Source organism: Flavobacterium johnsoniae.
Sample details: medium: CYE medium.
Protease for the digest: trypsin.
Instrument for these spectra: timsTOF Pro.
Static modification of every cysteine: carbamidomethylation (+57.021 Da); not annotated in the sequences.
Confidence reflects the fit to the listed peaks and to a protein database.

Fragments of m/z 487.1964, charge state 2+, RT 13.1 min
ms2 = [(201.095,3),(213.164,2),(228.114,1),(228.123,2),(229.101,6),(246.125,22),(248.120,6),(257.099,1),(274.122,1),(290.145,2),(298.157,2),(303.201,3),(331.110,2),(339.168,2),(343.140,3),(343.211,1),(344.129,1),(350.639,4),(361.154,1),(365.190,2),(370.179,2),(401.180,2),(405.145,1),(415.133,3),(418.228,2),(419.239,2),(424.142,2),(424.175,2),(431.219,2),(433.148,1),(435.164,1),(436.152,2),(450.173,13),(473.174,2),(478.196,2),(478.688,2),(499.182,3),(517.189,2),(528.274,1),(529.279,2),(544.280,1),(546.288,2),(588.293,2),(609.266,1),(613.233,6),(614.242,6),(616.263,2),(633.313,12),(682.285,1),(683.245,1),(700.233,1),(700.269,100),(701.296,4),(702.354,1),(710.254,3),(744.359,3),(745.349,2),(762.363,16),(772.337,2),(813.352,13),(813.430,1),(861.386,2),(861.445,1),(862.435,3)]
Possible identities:
1. CISYCDR	0.99
Mods: only the fixed ones; Elemental formula: C38H60N12O14S2; Calculated monoisotopic mass: 972.3793 Da; Precursor mass error: -1.1 ppm; Explained intensity: 56%; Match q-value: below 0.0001; Order not fixed by the main ion series: D6-R7
Ion assignments:
y2	290.15
y3	450.17
y4	613.23
y5	700.27
y5²⁺	350.64
y6	813.35
b2	274.12
b3	361.15
y3-NH3	433.15
y5-NH3	683.25
b3-H2O	343.14
a2	246.13
prec-H2O²⁺	478.20
prec-NH3²⁺	478.69